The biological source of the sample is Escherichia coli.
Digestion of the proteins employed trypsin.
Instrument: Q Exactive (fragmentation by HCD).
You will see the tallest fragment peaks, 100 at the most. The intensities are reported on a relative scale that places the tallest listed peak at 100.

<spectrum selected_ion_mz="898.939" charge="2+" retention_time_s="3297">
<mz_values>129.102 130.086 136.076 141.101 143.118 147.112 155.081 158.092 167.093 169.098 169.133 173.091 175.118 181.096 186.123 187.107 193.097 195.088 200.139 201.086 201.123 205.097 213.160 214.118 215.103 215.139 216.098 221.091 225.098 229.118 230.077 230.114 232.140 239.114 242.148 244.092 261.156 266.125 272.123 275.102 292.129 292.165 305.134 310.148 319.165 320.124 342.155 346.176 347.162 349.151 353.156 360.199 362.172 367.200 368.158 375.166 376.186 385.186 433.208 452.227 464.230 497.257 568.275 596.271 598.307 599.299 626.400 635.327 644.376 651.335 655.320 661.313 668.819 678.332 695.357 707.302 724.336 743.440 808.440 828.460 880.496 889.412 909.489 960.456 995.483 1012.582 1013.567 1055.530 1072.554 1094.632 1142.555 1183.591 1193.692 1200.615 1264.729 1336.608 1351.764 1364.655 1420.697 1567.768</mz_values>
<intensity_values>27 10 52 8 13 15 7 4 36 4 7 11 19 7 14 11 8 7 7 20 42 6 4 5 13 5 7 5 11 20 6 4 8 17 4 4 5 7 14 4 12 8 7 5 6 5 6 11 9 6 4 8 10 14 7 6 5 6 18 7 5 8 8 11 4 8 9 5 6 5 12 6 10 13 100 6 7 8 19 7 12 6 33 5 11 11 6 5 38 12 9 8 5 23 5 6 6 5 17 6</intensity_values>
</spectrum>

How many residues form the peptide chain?
Peptide length = 15 residues.

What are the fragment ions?
y1 +K 147.112, y3 +GY 367.200, y5 +ND 596.271, y6 +Q 724.336, y9 +SAI 995.483, y10 +F 1142.555, y11 +H[+57.0215] 1336.608, y11(2+) 668.819, b2 +DV 215.103, b3 +F 362.172, b5 +VH[+57.0215] 655.320, b7 +FS 889.412, b8 +A 960.456, y1-18 129.102, y1-17 130.086, y2-18 292.165, y6-17 707.302, b9-18 1055.530, b10-18 1183.591, a2 187.107, immonium Y 136.076

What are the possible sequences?
DVFVH[+57.0215]FSAIQNDGYK
ID confidence: 0.90

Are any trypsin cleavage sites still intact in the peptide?
It has none.

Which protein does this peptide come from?
Cold shock protein CspA (cspA, P0A9Y1), residues 29 to 43.

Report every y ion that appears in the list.
y1, y3, y5, y6, y9, y10 and y11.

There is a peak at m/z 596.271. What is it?
It is y5 at m/z 596.271: the last 5 residues (NDGYK), charge 1+.